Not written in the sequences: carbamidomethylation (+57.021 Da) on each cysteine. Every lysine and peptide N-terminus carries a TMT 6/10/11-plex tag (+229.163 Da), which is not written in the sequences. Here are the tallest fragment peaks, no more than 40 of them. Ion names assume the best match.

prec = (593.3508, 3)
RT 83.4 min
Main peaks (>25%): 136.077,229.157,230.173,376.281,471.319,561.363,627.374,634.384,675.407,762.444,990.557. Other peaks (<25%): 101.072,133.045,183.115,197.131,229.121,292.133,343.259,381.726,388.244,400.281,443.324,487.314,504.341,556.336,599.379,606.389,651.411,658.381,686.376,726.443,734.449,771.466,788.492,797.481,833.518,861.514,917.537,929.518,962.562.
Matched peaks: 376.281 (y1), 504.341 (y2), 561.363 (y3), 675.407 (y4), 788.492 (y5), 917.537 (y6), 343.259 (b1), 400.281 (b2), 471.319 (b3), 634.384 (b4), 762.444 (b5), 861.514 (b6), 990.557 (b7), 487.314 (y2-NH3), 658.381 (y4-NH3), 771.466 (y5-NH3), 443.324 (a3), 606.389 (a4), 734.449 (a5), 833.518 (a6), 962.562 (a7), 229.121 (int(VE)), 292.133 (int(YQ)), 101.072 (imm Q), 136.077 (imm Y), 230.173 (intact tag)
Proposed sequence: IGAYQVEINGQK, probability 99%
PTMs: only the fixed ones
Chemical formula: C74[13C]8H134N18[15N]2O23
Theoretical neutral mass: 1777.0140 Da
Error: +9.3 ppm
Share of listed intensity explained: 77%
Cleavages seen: 11 of 11
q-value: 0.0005
Specificity: one end was not made by the enzyme
Order taken from the database: none

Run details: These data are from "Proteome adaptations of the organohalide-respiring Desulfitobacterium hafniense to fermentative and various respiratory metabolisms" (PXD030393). Species of origin: Desulfitobacterium hafniense DCB-2. enzyme=trypsin. Instrument: Orbitrap Fusion Lumos (fragmentation by HCD).